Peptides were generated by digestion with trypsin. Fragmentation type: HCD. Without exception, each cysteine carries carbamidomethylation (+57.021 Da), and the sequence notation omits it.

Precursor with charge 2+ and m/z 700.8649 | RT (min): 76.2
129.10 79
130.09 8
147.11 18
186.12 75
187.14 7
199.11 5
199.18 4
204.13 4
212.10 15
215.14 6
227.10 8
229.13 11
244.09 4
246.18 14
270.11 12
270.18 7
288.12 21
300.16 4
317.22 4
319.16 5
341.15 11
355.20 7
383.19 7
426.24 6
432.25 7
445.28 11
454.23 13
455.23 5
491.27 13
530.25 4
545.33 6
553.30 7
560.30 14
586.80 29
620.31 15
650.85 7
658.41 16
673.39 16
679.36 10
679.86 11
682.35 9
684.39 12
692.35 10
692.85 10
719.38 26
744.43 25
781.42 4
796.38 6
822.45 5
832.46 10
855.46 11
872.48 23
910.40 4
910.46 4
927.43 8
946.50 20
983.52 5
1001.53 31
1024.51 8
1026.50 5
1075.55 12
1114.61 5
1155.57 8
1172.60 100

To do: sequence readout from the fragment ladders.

The precursor ion (m/z 700.8649, charge 2+) has a neutral mass of 1399.715 Da.

The y series goes from the C-terminus, and its starting value is water plus a proton (19.018):
y1 147.11: +128.09 = K
y2 246.18: +99.07 = V
y4 491.27: +245.09 = perhaps M + N (order unknown)
y5 620.31: +129.04 = E
y6 719.38: +99.07 = V
y7 832.46: +113.08 = L/I
y8 946.50: +114.04 = N
y9 1075.55: +129.05 = E
y10 1172.60: +97.05 = P
The whole peptide (MH+) lies 228.12 above the last y ion, matching perhaps D + L/I, or E + V (order unknown)

Reading from the N-terminal end, the b series starts at a proton (1.007):
b2 229.13: +228.12 = perhaps D + L/I, or E + V (order unknown)
b4 455.23: +226.10 = perhaps E + P (order unknown)
b6 682.35: +227.12 = perhaps A + R, or L/I + N, or Q + V (order unknown)
b7 781.42: +99.07 = V
b8 910.46: +129.04 = E
b9 1024.51: +114.05 = N
The last b ion falls 358.20 short of MH+ minus water, which corresponds to residues not identified by this step

Across the two ladders, b 1024.51 to the complement of y 246.18: 131.04 = M

Sequence with mass gaps: [228.12 Da]PENLVENMVK. L = Leu or Ile.

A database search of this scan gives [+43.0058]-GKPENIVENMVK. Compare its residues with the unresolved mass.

[+43.0058]-GK accounts for the 228.12 gap (calc. 228.122).
Total: 1399.713 Da calculated, 1399.715 Da from the precursor.

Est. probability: 85%
Peaks accounted for: 129.10 is y1-18, 130.09 is y1-17, 147.11 is y1, 212.10 is b2-17, 229.13 is b2, 246.18 is y2, 341.15 is int. PEN, 355.20 is int. KPE, 454.23 is int. PENI, 455.23 is b4, 491.27 is y4, 553.30 is int. PENIV, 586.80 is y10^2+, 620.31 is y5, 650.85 is y11^2+, 682.35 is b6, 692.35 is precursor-17^2+, 692.85 is precursor-17^2+ isotope, 719.38 is y6, 781.42 is b7, 832.46 is y7, 910.46 is b8, 946.50 is y8, 1024.51 is b9, 1075.55 is y9, 1172.60 is y10